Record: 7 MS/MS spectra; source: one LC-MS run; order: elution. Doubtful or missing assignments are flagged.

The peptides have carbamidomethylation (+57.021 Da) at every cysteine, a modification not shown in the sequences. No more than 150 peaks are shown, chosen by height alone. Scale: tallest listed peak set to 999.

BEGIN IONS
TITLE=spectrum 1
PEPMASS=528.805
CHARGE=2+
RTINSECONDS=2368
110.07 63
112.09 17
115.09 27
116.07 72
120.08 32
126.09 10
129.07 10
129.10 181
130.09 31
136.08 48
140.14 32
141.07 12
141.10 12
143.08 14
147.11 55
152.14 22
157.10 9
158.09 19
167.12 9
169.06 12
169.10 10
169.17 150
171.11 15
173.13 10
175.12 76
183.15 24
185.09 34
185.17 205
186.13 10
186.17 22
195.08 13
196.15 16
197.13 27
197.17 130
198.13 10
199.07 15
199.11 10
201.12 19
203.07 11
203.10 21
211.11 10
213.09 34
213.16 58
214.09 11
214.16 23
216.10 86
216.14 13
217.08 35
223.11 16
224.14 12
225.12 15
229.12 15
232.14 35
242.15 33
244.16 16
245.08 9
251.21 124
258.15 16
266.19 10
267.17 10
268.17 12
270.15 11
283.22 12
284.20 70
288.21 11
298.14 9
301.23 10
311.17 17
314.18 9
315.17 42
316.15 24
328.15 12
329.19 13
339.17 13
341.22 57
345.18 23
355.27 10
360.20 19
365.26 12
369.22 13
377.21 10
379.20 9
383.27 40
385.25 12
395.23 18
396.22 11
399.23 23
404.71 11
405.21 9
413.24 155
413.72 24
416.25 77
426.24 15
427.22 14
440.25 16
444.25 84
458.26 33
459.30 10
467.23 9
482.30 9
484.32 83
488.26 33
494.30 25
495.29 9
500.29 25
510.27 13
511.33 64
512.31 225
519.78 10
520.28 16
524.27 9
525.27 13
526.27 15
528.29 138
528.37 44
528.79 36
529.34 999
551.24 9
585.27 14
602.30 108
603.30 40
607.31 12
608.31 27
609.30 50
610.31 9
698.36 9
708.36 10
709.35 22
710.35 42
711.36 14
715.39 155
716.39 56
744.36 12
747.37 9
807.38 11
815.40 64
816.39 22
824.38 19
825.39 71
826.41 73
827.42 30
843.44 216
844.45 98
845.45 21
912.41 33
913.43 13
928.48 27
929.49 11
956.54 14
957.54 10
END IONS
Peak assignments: 112.09 [immonium R-NH3]; 158.09 [y1-NH3]; 175.12 [y1]; 185.17 [a2]; 186.17 [a2 iso1]; 213.16 [b2]; 232.14 [y2]; 341.22 [b3]; 360.20 [y3]; 488.26 [y4]; 585.27 [y5-NH3]; 602.30 [y5]; 603.30 [y5 iso1]; 698.36 [y6-NH3]; 715.39 [y6]; 716.39 [y6 iso1]; 826.41 [y7-NH3]; 827.42 [y7-NH3 iso1]; 843.44 [y7]; 844.45 [y7 iso1]; 845.45 [y7 iso2]
Rank 1: VIQLNQQGR isolated at M+1
Posterior probability: 99%
Modified residues: none; Theoretical neutral mass: 1054.5883 Da; Taxon: Bombyx mori

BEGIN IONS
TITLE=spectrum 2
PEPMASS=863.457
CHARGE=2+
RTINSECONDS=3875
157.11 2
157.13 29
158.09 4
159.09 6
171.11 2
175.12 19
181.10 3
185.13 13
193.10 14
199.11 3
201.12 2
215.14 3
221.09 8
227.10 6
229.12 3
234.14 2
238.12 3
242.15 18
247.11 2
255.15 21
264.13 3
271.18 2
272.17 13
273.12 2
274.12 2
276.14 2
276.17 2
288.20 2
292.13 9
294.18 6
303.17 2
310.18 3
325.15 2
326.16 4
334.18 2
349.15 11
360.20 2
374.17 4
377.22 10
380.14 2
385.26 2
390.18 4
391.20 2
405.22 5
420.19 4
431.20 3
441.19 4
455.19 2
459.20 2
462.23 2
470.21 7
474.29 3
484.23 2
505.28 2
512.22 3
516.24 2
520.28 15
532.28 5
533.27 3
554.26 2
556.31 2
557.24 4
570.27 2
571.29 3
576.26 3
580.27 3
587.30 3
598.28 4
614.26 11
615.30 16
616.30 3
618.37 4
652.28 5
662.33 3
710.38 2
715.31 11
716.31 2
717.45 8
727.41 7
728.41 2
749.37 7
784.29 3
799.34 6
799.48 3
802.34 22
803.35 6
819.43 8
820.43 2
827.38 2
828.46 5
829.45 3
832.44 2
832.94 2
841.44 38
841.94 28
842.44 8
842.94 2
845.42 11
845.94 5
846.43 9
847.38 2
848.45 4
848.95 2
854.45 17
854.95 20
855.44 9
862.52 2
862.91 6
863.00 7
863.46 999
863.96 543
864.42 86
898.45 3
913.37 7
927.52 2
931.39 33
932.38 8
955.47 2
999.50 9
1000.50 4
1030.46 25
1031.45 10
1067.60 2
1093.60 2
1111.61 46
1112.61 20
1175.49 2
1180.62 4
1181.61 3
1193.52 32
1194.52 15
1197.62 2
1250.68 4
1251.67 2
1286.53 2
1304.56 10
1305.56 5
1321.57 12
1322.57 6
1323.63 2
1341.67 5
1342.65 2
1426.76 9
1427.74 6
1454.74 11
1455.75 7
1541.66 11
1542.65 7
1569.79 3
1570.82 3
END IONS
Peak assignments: 157.11 [y1-H2O]; 158.09 [y1-NH3]; 159.09 [immonium W]; 175.12 [y1]; 255.15 [y2-NH3]; 272.17 [y2]; 273.12 [b4]; 385.26 [y3]; 391.20 [b8-H2O++]; 431.20 [a5]; 441.19 [b5-H2O]; 459.20 [b5]; 556.31 [y11++]; 598.28 [b6-NH3]; 615.30 [b6]; 616.30 [b6 iso1]; 662.33 [b14-H2O++]; 710.38 [y7-NH3]; 727.41 [y7]; 828.46 [y8]; 854.45 [p-H2O++]; 854.95 [p-NH3++]; 855.44 [p-NH3++ iso1]; 863.46 [p++]; 863.96 [p++ iso1]; 898.45 [b9]; 927.52 [y9]; 999.50 [b10]; 1000.50 [b10 iso1]; 1093.60 [y11-H2O]; 1111.61 [y11]; 1112.61 [y11 iso1]; 1197.62 [b12]; 1250.68 [y12-NH3]; 1323.63 [b14-H2O]; 1341.67 [b14]; 1426.76 [a15]; 1454.74 [b15]; 1455.75 [b15 iso1]
Rank 1: GGGTWRPSVTPTGSLPR
Posterior probability: 90%
Modified residues: none; Theoretical neutral mass: 1724.8958 Da; Taxon: Bombyx mori

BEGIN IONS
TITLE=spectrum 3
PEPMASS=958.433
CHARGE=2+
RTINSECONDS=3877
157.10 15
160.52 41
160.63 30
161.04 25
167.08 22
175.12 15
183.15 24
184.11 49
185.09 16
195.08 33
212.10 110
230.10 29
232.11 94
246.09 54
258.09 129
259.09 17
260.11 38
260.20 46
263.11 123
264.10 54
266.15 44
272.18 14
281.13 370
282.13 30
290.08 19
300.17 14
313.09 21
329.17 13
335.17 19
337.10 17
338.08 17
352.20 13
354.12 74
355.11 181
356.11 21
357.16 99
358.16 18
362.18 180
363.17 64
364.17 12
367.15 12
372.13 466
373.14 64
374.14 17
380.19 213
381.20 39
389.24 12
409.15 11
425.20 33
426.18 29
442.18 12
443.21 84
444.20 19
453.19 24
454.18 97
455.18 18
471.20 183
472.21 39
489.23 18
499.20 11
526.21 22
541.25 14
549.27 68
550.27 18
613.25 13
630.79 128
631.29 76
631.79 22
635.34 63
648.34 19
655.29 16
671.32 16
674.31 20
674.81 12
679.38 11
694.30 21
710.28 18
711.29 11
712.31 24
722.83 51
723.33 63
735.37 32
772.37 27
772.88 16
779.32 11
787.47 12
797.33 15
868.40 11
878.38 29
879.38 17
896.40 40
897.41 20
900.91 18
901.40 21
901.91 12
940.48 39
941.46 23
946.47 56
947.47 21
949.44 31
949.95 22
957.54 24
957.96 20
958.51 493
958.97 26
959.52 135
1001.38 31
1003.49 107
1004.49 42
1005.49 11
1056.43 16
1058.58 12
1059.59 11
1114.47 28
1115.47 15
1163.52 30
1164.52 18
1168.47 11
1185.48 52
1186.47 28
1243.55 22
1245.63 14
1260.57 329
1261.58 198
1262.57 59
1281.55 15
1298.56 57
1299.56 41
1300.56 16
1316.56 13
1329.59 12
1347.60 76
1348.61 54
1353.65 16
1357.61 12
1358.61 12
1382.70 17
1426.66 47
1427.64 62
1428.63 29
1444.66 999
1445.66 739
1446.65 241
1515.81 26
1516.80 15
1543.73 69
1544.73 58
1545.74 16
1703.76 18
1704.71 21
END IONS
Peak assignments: 157.10 [internal-PS-CO]; 167.08 [internal-PS-H2O]; 184.11 [a2]; 185.09 [internal-PS]; 195.08 [b2-NH3]; 212.10 [b2]; 230.10 [internal-PC-CO]; 232.11 [internal-CV-CO]; 258.09 [internal-PC]; 259.09 [internal-PC iso1]; 260.11 [internal-CV]; 260.20 [y2]; 290.08 [internal-CE]; 354.12 [b3-H2O]; 355.11 [b3-NH3]; 356.11 [b3-NH3 iso1]; 357.16 [internal-PCV]; 358.16 [internal-PCV iso1]; 372.13 [b3]; 373.14 [b3 iso1]; 374.14 [b3 iso2]; 389.24 [y3]; 442.18 [internal-PSPC]; 443.21 [a4]; 453.19 [b4-H2O]; 454.18 [b4-NH3]; 455.18 [b4-NH3 iso1]; 471.20 [b4]; 472.21 [b4 iso1]; 499.20 [internal-PSPCG]; 526.21 [internal-PCGPN]; 541.25 [internal-PCVPS]; 549.27 [y4]; 550.27 [y4 iso1]; 630.79 [y11++]; 631.29 [y11++ iso1]; 631.79 [y11++ iso2]; 648.34 [y5]; 655.29 [b6]; 674.31 [y12++]; 674.81 [y12++ iso1]; 722.83 [y13++]; 723.33 [y13++ iso1]; 735.37 [y6]; 772.37 [y14++]; 772.88 [y14++ iso1]; 900.91 [y16++]; 946.47 [y8]; 1003.49 [y9]; 1004.49 [y9 iso1]; 1005.49 [y9 iso2]; 1163.52 [y10]; 1164.52 [y10 iso1]; 1243.55 [y11-NH3]; 1260.57 [y11]; 1261.58 [y11 iso1]; 1262.57 [y11 iso2]; 1329.59 [y12-H2O]; 1347.60 [y12]; 1348.61 [y12 iso1]; 1426.66 [y13-H2O]; 1427.64 [y13-NH3]; 1444.66 [y13]; 1445.66 [y13 iso1]; 1446.65 [y13 iso2]; 1543.73 [y14]; 1544.73 [y14 iso1]; 1545.74 [y14 iso2]; 1703.76 [y15]
Rank 1: NPCVPSPCGPNSVCEIK isolated at M+1
Posterior probability: 99%
Modified residues: only the fixed ones; Theoretical neutral mass: 1913.8434 Da; Taxon: Bombyx mori

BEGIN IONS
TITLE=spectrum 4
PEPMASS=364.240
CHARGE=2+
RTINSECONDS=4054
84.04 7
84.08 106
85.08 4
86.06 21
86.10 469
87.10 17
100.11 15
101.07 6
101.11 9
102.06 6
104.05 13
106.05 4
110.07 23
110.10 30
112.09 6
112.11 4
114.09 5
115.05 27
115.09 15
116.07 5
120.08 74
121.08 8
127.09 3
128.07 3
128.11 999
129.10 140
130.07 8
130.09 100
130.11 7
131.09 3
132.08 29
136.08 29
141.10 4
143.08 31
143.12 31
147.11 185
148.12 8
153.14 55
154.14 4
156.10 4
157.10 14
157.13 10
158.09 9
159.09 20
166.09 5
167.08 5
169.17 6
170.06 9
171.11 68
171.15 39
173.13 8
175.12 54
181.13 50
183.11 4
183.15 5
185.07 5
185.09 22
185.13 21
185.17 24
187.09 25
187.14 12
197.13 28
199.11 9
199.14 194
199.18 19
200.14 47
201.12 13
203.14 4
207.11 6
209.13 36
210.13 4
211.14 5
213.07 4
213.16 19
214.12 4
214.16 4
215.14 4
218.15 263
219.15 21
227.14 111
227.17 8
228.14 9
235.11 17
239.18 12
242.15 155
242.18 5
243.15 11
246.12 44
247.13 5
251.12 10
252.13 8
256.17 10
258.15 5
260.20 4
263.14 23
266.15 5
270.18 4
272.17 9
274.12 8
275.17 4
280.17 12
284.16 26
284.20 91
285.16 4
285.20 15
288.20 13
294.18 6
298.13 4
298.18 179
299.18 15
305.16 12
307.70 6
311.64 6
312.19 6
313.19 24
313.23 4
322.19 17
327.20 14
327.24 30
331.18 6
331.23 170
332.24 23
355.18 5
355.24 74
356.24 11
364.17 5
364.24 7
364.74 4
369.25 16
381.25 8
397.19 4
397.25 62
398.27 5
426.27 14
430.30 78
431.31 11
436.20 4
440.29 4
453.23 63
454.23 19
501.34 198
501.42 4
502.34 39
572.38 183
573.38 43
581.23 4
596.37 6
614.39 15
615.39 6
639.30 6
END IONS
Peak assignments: 84.08 [immonium K-NH3]; 85.08 [immonium K-NH3 iso1]; 86.10 [immonium L/I]; 87.10 [immonium L/I iso1]; 101.11 [immonium K]; 115.09 [internal-AA-CO]; 128.11 [a1]; 129.10 [y1-H2O]; 130.09 [y1-NH3]; 130.11 [y1-H2O iso1]; 131.09 [y1-NH3 iso1]; 143.08 [internal-AA]; 143.12 [internal-AV-CO]; 147.11 [y1]; 148.12 [y1 iso1]; 156.10 [b1]; 157.13 [internal-IA-CO]; 171.11 [internal-AV]; 185.13 [internal-IA]; 185.17 [internal-VI-CO]; 199.14 [a2]; 200.14 [y2-H2O]; 201.12 [y2-NH3]; 209.13 [b2-H2O]; 213.16 [internal-VI]; 218.15 [y2]; 219.15 [y2 iso1]; 227.14 [b2]; 228.14 [b2 iso1]; 242.15 [internal-AAV]; 243.15 [internal-AAV iso1]; 270.18 [a3]; 280.17 [b3-H2O]; 284.20 [internal-AVI]; 285.20 [internal-AVI iso1]; 298.18 [b3]; 299.18 [b3 iso1]; 313.23 [y3-H2O]; 331.23 [y3]; 332.24 [y3 iso1]; 355.24 [p-H2O++]; 364.24 [p++]; 364.74 [p++ iso1]; 369.25 [a4]; 397.25 [b4]; 430.30 [y4]; 431.31 [y4 iso1]; 501.34 [y5]; 502.34 [y5 iso1]; 572.38 [y6]; 573.38 [y6 iso1]
Rank 1: (ac)-IAAVIAK
Posterior probability: 45%
Other candidates: (ac)-LAAVIAK 45%
Mass alone cannot separate the I and L versions.

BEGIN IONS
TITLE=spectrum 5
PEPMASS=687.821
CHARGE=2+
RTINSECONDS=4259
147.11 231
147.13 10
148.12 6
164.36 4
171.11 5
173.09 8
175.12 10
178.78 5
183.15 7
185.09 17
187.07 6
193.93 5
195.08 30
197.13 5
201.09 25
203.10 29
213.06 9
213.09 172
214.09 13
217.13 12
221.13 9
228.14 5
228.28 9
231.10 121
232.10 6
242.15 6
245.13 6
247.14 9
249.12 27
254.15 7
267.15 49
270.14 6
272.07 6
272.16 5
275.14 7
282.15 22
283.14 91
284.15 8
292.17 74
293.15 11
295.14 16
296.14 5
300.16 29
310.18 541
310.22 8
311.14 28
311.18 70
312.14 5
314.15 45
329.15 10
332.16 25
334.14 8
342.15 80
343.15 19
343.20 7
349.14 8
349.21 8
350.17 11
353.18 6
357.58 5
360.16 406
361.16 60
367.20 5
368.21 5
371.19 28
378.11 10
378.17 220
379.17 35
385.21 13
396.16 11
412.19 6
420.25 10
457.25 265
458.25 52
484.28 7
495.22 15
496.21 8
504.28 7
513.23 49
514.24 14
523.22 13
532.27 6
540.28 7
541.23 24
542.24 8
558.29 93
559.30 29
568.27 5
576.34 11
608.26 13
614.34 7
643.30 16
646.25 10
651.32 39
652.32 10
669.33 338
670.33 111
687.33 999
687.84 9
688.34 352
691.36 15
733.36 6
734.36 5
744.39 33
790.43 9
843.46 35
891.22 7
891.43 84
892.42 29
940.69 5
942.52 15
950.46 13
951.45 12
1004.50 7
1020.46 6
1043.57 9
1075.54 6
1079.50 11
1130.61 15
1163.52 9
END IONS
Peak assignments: 147.11 [y1]; 148.12 [y1 iso1]; 267.15 [a2]; 295.14 [b2]; 349.21 [y3]; 420.25 [y4]; 576.34 [y6]; 691.36 [y7]; 790.43 [y8]; 950.46 [y9]; 1079.50 [y10]
Rank 1: FFECVDGVATTK isolated at M+1
Posterior probability: 60%

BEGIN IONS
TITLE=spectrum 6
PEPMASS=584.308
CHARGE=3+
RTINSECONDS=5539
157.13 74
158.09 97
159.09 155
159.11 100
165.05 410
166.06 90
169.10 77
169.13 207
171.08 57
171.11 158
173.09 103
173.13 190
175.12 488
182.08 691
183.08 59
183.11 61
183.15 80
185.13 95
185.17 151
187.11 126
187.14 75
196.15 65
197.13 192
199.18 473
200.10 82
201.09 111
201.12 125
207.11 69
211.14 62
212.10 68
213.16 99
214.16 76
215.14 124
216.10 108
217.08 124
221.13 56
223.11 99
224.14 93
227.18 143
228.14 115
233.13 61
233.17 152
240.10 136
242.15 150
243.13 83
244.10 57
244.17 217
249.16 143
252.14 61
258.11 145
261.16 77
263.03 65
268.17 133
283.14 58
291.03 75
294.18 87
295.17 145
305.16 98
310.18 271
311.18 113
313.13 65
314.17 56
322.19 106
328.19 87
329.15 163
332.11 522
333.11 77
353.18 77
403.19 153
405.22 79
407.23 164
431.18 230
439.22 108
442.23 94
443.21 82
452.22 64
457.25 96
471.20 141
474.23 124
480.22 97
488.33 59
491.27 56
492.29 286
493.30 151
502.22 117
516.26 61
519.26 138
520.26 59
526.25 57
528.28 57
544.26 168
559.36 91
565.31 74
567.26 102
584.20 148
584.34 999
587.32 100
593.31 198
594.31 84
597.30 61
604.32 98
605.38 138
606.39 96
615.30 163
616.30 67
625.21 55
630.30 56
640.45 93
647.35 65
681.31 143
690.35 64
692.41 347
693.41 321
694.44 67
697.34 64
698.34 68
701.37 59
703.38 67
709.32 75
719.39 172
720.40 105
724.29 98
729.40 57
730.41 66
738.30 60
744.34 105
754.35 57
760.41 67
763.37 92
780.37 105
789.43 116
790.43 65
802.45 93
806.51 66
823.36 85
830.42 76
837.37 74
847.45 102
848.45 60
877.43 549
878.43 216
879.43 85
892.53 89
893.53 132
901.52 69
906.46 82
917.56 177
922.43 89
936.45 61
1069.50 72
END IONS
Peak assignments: 171.11 [b2]; 214.16 [a3]; 224.14 [b3-H2O]; 242.15 [b3]; 310.18 [y2]; 407.23 [y3]; 439.22 [y7++]; 491.27 [a5]; 519.26 [b5]; 520.26 [b5 iso1]; 567.26 [y4]; 681.31 [y5]; 760.41 [b7]; 780.37 [y6]; 877.43 [y7]; 878.43 [y7 iso1]; 879.43 [y7 iso2]
Rank 1: LGANYLQIPVNCPYK isolated at M+1
Posterior probability: 99%
Modified residues: only the fixed ones; Theoretical neutral mass: 1748.8920 Da

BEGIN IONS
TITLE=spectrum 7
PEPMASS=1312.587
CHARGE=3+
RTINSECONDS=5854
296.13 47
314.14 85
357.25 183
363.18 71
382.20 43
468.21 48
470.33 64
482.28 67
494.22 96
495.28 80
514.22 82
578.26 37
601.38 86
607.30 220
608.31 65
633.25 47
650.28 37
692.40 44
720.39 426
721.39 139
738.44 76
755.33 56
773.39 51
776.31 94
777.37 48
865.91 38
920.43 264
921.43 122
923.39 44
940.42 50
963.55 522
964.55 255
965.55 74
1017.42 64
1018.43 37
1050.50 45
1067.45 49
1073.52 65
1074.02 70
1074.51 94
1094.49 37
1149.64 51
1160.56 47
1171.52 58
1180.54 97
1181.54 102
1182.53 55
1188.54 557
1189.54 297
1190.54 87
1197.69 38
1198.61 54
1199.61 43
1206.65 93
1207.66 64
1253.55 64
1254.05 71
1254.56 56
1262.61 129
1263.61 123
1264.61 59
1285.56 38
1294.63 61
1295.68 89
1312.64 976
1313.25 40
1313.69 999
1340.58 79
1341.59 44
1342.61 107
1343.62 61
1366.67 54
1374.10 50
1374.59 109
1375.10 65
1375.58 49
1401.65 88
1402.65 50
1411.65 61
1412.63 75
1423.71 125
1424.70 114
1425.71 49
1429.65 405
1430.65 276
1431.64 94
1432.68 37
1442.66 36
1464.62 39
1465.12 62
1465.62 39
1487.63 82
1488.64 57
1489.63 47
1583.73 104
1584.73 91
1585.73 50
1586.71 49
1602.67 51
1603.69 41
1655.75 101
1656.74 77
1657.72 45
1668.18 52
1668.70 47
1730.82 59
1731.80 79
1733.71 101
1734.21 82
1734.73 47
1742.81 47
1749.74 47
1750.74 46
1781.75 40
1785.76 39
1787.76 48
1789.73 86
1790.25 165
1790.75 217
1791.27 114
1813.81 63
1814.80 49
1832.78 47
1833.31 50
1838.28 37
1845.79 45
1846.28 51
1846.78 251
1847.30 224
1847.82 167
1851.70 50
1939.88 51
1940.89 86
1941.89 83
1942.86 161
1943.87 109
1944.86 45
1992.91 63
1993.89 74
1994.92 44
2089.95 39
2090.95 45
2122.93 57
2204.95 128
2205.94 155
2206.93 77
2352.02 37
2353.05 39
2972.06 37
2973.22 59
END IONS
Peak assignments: 296.13 [internal-SPE-H2O]; 314.14 [internal-SPE]; 357.25 [y3]; 363.18 [internal-PQH]; 468.21 [internal-PGSPE]; 470.33 [y4]; 482.28 [y8++]; 494.22 [internal-PQHM]; 514.22 [internal-PESAE]; 578.26 [b5]; 601.38 [y5]; 607.30 [internal-PQHML]; 608.31 [internal-PQHML iso1]; 720.39 [internal-PQHMLI]; 721.39 [internal-PQHMLI iso1]; 738.44 [y6]; 755.33 [b15-NH3++]; 865.91 [y14++]; 920.43 [b8]; 921.43 [b8 iso1]; 963.55 [y8]; 964.55 [y8 iso1]; 965.55 [y8 iso2]; 1074.51 [b10]; 1094.49 [b21-NH3++]; 1149.64 [y9]; 1160.56 [a11]; 1171.52 [b11-NH3]; 1188.54 [b11]; 1189.54 [b11 iso1]; 1190.54 [b11 iso2]; 1206.65 [y10]; 1207.66 [y10 iso1]; 1253.55 [y21++]; 1254.05 [y21++ iso1]; 1254.56 [y21++ iso2]; 1342.61 [b13]; 1343.62 [b13 iso1]; 1366.67 [y11]; 1374.10 [y24++]; 1401.65 [a14]; 1402.65 [a14 iso1]; 1411.65 [b14-H2O]; 1412.63 [b14-NH3]; 1423.71 [y12]; 1424.70 [y12 iso1]; 1425.71 [y12 iso2]; 1429.65 [b14]; 1430.65 [b14 iso1]; 1431.64 [b14 iso2]; 1583.73 [y13]; 1584.73 [y13 iso1]; 1585.73 [y13 iso2]; 1655.75 [b16]; 1656.74 [b16 iso1]; 1730.82 [y14]; 1742.81 [b17]; 1789.73 [b32++]; 1790.25 [b32++ iso1]; 1790.75 [b32++ iso2]; 1791.27 [b32++ iso3]; 1813.81 [b18]; 1814.80 [b18 iso1]; 1845.79 [y15]; 1846.78 [y15 iso1]; 1942.86 [b19]; 1943.87 [b19 iso1]; 1944.86 [b19 iso2]; 1992.91 [y16]; 2089.95 [b20]; 2090.95 [b20 iso1]; 2204.95 [b21]; 2205.94 [b21 iso1]; 2206.93 [b21 iso2]; 2352.02 [b22]
Rank 1: TFSNQADRPGNPGSPESAEFDFCGCGWPQHMLIPK isolated at M+1
Posterior probability: 99%
Modified residues: only the fixed ones; Theoretical neutral mass: 3933.7298 Da; Taxon: Bombyx mori

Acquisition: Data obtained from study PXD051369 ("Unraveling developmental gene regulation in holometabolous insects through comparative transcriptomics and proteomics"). The biological material was derived from Bombyx mori. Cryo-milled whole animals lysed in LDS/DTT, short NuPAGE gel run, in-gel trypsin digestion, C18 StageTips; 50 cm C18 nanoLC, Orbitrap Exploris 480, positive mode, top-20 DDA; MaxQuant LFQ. Enzyme: trypsin. Fragmentation: HCD; instrument: Orbitrap Exploris 480.